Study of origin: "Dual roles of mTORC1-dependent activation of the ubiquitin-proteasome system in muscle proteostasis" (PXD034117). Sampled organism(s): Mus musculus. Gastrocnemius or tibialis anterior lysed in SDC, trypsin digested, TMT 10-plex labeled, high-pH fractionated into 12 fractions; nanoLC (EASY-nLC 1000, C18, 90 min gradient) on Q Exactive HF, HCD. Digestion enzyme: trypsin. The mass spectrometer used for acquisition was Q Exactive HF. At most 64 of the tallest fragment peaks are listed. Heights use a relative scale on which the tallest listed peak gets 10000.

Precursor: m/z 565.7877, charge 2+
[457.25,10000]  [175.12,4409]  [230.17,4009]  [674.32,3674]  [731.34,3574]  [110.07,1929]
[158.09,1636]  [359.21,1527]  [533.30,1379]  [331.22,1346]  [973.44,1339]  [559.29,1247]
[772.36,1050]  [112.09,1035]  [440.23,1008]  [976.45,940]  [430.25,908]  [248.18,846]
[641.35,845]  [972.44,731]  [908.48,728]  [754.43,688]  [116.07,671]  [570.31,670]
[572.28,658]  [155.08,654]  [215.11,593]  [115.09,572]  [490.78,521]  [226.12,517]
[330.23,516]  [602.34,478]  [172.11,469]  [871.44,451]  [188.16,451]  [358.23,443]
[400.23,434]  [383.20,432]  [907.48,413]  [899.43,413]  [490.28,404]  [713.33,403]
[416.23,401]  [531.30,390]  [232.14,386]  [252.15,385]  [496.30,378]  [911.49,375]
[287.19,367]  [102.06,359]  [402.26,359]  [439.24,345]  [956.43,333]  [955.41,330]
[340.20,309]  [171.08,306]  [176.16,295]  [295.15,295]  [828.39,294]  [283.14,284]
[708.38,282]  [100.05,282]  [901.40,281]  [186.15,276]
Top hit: (tmt)-EAEDGPAGR (99%)
Mods: a TMT 6/10/11-plex tag on the N-terminus; Molecular formula: C43[13C]4H76N13[15N]O18; Precursor mass error: +3.7 ppm; Backbone bonds with an ion: 8 of 8; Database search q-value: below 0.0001; Protein match: Ubiquitin carboxyl-terminal hydrolase MINDY-2 (Mindy2, Q6PDI6); Location: 32-40; Species: Mus musculus; Order not fixed by the main ion series: none
Annotation:
175.12	y1
232.14	y2
400.23	y4
457.25	y5
572.28	y6
772.36	y8
359.21	b1
430.25	b2
559.29	b3
674.32	b4
731.34	b5
828.39	b6
899.43	b7
158.09	y1-NH3
215.11	y2-NH3
383.20	y4-NH3
440.23	y5-NH3
713.33	b5-H2O
331.22	a1
402.26	a2
531.30	a3
871.44	a7
155.08	GP internal
226.12	GPA internal
283.14	GPAG internal
102.06	imm E
112.09	imm R-NH3
230.17	tag ion